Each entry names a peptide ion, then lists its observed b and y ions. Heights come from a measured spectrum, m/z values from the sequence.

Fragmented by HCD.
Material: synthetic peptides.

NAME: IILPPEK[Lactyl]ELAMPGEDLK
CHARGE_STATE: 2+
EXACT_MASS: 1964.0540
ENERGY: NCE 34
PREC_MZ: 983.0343
Mass | Int. | Annotation
147.113 | 21 | y1
227.175 | 65 | b2
260.197 | 27 | y2
340.259 | 3 | b3
375.224 | 10 | y3
561.288 | 4 | y5
658.341 | 82 | y6
764.882 | 8 | y13(2+)
789.381 | 18 | y7
813.408 | 100 | y14(2+)
860.418 | 10 | y8
973.502 | 13 | y9
1102.545 | 12 | y10
1302.661 | 9 | y11
1431.704 | 7 | y12
1528.756 | 14 | y13
1625.809 | 22 | y14
END

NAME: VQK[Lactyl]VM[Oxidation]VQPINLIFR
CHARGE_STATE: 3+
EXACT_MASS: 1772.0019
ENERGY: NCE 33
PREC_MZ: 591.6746
Mass | Int. | Annotation
175.119 | 8 | y1
228.134 | 14 | b2
322.187 | 4 | y2
337.681 | 21 | b5(2+)
387.215 | 2 | b6(2+)
428.250 | 20 | b3
435.271 | 6 | y3
436.771 | 5 | y7(2+)
527.319 | 20 | b4
548.355 | 6 | y4
662.398 | 28 | y5
674.354 | 25 | b5
773.423 | 6 | b6
775.482 | 8 | y6
837.474 | 1 | y13(2+)
872.535 | 100 | y7
901.481 | 3 | b7
1000.594 | 4 | y8
1099.662 | 2 | y9
END

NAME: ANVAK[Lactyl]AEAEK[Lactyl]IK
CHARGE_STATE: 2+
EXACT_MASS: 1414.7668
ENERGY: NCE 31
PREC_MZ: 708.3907
Mass | Int. | Annotation
147.113 | 41 | y1
186.087 | 100 | b2
260.197 | 12 | y2
285.156 | 50 | b3
356.193 | 22 | b4
460.313 | 12 | y3
478.738 | 1 | b9(2+)
530.798 | 7 | y8(2+)
556.309 | 14 | b5
566.316 | 2 | y9(2+)
615.851 | 1 | y10(2+)
627.346 | 4 | b6
660.393 | 12 | y5
789.435 | 23 | y6
860.472 | 79 | y7
1060.589 | 31 | y8
1131.626 | 44 | y9
1156.584 | 2 | b10
1230.694 | 1 | y10
END

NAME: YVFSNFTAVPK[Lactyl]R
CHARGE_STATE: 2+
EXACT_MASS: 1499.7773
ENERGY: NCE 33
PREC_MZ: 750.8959
Mass | Int. | Annotation
175.119 | 28 | y1
263.139 | 50 | b2
375.235 | 4 | y2
410.207 | 8 | b3
472.288 | 100 | y3
497.239 | 3 | b4
571.356 | 26 | y4
642.393 | 49 | y5
743.441 | 90 | y6
890.509 | 51 | y7
1004.552 | 37 | y8
1091.584 | 67 | y9
1126.557 | 4 | b10
1238.653 | 69 | y10
END

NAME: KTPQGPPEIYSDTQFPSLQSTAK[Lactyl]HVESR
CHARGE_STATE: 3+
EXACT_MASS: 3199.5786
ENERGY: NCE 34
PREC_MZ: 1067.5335
Mass | Int. | Annotation
175.119 | 52 | y1
230.150 | 13 | b2
262.151 | 31 | y2
391.194 | 24 | y3
490.262 | 24 | y4
627.321 | 52 | y5
756.394 | 48 | y13(2+)
827.437 | 25 | y6
835.431 | 15 | b8
898.474 | 17 | y7
948.515 | 20 | b9
999.522 | 30 | y8
1086.554 | 68 | y9
1214.612 | 43 | y10
1313.637 | 20 | b12
1327.696 | 21 | y11
1414.729 | 23 | y12
1511.781 | 100 | y13
1658.850 | 15 | y14
END

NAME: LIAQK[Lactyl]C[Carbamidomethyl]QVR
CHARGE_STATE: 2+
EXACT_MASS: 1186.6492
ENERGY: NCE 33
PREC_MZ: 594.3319
Mass | Int. | Annotation
175.119 | 41 | y1
227.175 | 100 | b2
274.187 | 17 | y2
298.213 | 14 | b3
402.246 | 20 | y3
426.271 | 4 | b4
626.387 | 3 | b5
END

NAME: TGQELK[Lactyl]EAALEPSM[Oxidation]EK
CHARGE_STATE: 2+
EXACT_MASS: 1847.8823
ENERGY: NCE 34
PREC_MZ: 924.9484
Mass | Int. | Annotation
147.113 | 16 | y1
159.076 | 8 | b2
276.155 | 7 | y2
287.135 | 22 | b3
416.178 | 32 | b4
423.191 | 7 | y3
510.223 | 8 | y4
529.262 | 15 | b5
607.276 | 100 | y5
736.318 | 14 | y6
849.402 | 13 | y7
920.439 | 14 | y8
991.477 | 21 | y9
1000.495 | 9 | b9
1120.519 | 23 | y10
1320.635 | 20 | y11
END

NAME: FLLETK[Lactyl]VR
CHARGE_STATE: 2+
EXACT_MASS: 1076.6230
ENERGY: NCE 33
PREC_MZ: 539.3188
Mass | Int. | Annotation
175.119 | 25 | y1
261.160 | 34 | b2
274.187 | 4 | y2
374.244 | 3 | b3
474.303 | 7 | y3
575.351 | 36 | y4
704.394 | 53 | y5
817.478 | 100 | y6
930.562 | 12 | y7
END

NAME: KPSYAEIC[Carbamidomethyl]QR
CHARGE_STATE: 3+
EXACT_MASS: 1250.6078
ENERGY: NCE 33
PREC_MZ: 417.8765
Mass | Int. | Annotation
157.097 | 3 | b3(2+)
175.119 | 98 | y1
226.155 | 21 | b2
232.108 | 3 | y3(2+)
288.650 | 2 | y4(2+)
303.178 | 30 | y2
313.187 | 3 | b3
463.208 | 100 | y3
476.250 | 17 | b4
547.287 | 23 | b5
576.292 | 34 | y4
676.330 | 33 | b6
705.335 | 9 | y5
776.372 | 1 | y6
789.414 | 3 | b7
END

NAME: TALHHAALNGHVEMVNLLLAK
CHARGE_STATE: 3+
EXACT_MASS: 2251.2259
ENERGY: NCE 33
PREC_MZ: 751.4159
Mass | Int. | Annotation
147.113 | 51 | y1
173.092 | 14 | b2
218.150 | 42 | y2
331.234 | 32 | y3
351.688 | 7 | b7(2+)
423.235 | 27 | b4
444.318 | 23 | y4
557.402 | 7 | y5
560.294 | 18 | b5
562.291 | 45 | b11(2+)
611.826 | 20 | b12(2+)
631.331 | 16 | b6
671.445 | 12 | y6
676.347 | 44 | b13(2+)
702.368 | 22 | b7
741.867 | 34 | b14(2+)
791.401 | 50 | b15(2+)
846.977 | 24 | y16(2+)
848.423 | 100 | b16(2+)
901.554 | 21 | y8
904.965 | 69 | b17(2+)
915.506 | 27 | y17(2+)
929.495 | 16 | b9
961.507 | 17 | b18(2+)
984.036 | 11 | y18(2+)
986.517 | 42 | b10
1030.597 | 61 | y9
1129.665 | 33 | y10
END